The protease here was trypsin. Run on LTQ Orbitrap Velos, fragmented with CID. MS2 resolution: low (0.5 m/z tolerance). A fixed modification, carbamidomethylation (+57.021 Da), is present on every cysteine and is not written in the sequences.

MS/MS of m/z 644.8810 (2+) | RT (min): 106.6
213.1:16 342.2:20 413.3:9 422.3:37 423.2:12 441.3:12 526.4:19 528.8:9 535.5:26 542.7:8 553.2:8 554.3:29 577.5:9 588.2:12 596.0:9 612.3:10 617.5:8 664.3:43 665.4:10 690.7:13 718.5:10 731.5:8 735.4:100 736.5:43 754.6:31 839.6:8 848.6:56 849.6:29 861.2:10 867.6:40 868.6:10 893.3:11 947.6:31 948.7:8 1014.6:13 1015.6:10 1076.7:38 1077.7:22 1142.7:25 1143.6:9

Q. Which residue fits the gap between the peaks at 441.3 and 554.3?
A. The two peaks differ by 113.0; this matches leucine or isoleucine (L/I), residue mass 113.1.

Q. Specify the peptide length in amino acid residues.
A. Residues: 11.

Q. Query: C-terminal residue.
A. Lysine (K).

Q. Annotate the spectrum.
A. 422.3 [y3+ +FQK]; 535.5 [y4+ +I]; 664.3 [y5+ +E]; 735.4 [y6+ +A]; 848.6 [y7+ +L]; 947.6 [y8+ +V]; 1076.7 [y9+ +E]; 213.1 [b2+ +VL]; 342.2 [b3+ +E]; 441.3 [b4+ +V]; 554.3 [b5+ +L]; 754.6 [b7+ +AE]; 867.6 [b8+ +I]; 1014.6 [b9+ +F]; 1142.7 [b10+ +Q]; 413.3 [a4+]; 526.4 [a5+]; 839.6 [a8+]; 665.4 [y5+ M+1]; 736.5 [y6+ M+1]; 849.6 [y7+ M+1]; 868.6 [b8+ M+1]; 948.7 [y8+ M+1]; 1015.6 [b9+ M+1]; 1077.7 [y9+ M+1]; 1143.6 [b10+ M+1]

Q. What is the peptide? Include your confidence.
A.
* VLEVLAEIFQK, probability 0.99

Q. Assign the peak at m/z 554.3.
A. You are looking at b5+ at m/z 554.3, which corresponds to the first 5 residues (VLEVL), charge 1+.

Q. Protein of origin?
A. RAP domain-containing protein (mhp067, Q601Y4, Mesomycoplasma hyopneumoniae), residues 1099 to 1109.